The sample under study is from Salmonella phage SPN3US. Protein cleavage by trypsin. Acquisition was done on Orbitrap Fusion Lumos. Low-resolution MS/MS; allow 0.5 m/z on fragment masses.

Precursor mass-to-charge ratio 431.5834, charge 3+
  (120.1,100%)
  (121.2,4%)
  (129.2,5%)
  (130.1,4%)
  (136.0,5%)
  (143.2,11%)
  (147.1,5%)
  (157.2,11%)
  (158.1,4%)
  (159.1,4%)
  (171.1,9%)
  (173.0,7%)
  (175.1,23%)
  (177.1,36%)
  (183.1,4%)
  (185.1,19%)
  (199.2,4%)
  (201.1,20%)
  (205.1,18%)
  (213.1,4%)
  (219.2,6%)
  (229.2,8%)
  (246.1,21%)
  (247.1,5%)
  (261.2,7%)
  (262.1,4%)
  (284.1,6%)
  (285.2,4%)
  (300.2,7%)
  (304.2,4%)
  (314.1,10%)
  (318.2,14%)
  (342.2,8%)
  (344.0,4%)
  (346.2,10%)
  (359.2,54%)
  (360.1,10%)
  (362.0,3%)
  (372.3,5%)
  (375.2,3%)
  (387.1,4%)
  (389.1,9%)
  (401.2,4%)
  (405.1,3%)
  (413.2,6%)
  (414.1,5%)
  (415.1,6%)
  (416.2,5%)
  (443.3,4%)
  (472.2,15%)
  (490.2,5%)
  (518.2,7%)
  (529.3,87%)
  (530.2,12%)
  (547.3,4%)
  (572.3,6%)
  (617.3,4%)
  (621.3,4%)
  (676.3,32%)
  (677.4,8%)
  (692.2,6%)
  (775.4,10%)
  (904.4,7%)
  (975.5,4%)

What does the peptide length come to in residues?
The peptide has 12 residues.

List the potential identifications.
GFLAEVFGILAR
Confidence in the match: high
Other contenders: none found

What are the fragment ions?
imm F at 120.1, y5 at 529.3, y3 at 359.2, a2 at 177.1, y6 at 676.3, y1 at 175.1, y2 at 246.1, b2 at 205.1, y4 at 472.2, b3 at 318.2, y5 13C at 530.2, y7 at 775.4, y3 13C at 360.1, b4 at 389.1, y2-NH3 at 229.2, y3-NH3 at 342.2, y6 13C at 677.4, b5 at 518.2, y8 at 904.4, a5 at 490.2, y9 at 975.5, b6 at 617.3

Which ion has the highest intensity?
m/z 120.1 = imm F; the immonium ion of phenylalanine.